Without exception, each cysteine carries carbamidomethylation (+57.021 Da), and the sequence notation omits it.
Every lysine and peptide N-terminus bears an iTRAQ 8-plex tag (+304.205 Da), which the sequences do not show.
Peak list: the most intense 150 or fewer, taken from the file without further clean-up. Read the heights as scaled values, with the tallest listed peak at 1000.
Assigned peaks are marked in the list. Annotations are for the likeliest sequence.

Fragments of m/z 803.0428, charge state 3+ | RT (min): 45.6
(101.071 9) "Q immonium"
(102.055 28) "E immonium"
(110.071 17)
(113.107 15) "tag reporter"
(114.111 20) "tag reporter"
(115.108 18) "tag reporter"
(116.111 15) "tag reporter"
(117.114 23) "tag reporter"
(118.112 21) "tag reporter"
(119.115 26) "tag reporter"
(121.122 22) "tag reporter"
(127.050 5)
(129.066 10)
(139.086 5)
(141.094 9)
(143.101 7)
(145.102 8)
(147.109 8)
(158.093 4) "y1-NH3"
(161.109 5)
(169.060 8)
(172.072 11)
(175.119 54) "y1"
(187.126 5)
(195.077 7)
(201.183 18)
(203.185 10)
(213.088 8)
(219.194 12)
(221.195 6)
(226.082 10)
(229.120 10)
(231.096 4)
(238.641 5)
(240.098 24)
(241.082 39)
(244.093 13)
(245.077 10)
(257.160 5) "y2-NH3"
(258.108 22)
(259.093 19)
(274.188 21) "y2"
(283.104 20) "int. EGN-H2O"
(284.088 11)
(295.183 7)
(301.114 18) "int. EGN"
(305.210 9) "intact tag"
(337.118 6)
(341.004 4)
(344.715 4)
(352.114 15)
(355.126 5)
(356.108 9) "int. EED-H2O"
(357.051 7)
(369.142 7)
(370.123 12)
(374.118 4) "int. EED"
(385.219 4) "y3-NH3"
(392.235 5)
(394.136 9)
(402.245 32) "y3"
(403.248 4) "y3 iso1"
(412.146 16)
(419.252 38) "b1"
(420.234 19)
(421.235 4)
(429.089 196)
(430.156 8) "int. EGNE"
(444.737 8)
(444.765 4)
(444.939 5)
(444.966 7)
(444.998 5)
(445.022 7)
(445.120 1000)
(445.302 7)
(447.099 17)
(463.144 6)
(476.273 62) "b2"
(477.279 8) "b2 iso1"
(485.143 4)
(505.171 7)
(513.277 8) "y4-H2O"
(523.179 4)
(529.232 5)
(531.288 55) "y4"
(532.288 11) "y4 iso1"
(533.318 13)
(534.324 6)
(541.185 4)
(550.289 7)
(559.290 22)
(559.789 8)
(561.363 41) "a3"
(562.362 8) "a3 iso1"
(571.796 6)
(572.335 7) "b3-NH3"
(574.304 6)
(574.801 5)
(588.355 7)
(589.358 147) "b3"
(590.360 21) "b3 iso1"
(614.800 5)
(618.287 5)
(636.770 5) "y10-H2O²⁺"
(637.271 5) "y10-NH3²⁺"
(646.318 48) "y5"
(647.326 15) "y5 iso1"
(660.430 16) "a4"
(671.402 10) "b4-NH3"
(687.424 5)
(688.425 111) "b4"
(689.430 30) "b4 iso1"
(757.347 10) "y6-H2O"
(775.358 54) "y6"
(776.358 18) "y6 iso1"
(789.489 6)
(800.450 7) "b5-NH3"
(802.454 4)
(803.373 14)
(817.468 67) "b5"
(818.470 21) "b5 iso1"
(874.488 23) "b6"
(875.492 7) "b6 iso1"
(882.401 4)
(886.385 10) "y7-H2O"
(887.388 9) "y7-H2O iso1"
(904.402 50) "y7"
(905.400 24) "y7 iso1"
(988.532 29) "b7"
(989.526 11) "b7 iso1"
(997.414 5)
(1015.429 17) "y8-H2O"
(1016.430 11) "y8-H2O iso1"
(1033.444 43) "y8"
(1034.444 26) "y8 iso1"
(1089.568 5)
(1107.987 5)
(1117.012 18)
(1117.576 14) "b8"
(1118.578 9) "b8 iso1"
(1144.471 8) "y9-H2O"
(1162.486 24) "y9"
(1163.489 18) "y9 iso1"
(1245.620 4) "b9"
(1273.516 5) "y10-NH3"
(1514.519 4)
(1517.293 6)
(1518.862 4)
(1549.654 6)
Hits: {"NGLVEGNEQEEEEDEQVR": "very strong"}
Cleavages seen: 17 of 17 | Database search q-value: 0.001 | Protein match: N-alpha-acetyltransferase 30 (Naa30, D3ZWS6) | Protein positions: 179-196 | Precursor neutral mass: 2406.107 Da | Order taken from the database: none

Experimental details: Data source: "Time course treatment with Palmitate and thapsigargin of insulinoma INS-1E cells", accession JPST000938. Species sampled: Rattus rattus. Experimental condition: material: INS-1E insulinoma cells; strain: INS-1E. Cleavage enzyme: trypsin. Setup: LTQ Orbitrap Velos, HCD.